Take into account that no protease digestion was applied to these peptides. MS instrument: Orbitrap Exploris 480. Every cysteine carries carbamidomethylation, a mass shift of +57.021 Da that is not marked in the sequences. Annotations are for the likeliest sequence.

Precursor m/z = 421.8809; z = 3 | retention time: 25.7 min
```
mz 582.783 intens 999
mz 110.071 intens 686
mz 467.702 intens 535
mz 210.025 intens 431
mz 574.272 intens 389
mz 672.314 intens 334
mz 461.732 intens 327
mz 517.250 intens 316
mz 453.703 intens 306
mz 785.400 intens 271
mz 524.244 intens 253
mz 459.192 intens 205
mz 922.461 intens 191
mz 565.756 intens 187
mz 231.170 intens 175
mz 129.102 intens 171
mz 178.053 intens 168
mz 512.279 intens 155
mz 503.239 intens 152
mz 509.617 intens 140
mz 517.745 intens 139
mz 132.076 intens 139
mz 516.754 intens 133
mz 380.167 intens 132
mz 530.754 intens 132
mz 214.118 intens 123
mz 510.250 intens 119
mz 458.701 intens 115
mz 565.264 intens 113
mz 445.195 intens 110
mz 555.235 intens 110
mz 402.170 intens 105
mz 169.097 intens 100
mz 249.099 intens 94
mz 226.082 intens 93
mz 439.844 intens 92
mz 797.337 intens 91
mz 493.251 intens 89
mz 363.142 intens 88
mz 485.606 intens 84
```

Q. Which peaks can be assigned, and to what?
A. 582.783 y10++, 110.071 immonium H, 574.272 y10-NH3++, 672.314 y6, 461.732 y8++, 517.250 y9-NH3++, 785.400 y7, 922.461 y8, 231.170 y2, 512.279 y5, 516.754 y9-H2O++, 380.167 internal NQH, 214.118 b2, 565.264 b10-NH3++, 493.251 internal NQHL

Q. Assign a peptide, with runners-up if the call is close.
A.
* VNQHLCGSHLV (99%)

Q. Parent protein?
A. Insulin, isoform 2 (INS-IGF2, F8WCM5), residues 26 to 36 (other genes whose proteins hold it: 1).

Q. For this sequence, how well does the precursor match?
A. That is an error of +1.5 ppm, since the calculated m/z is 421.8803.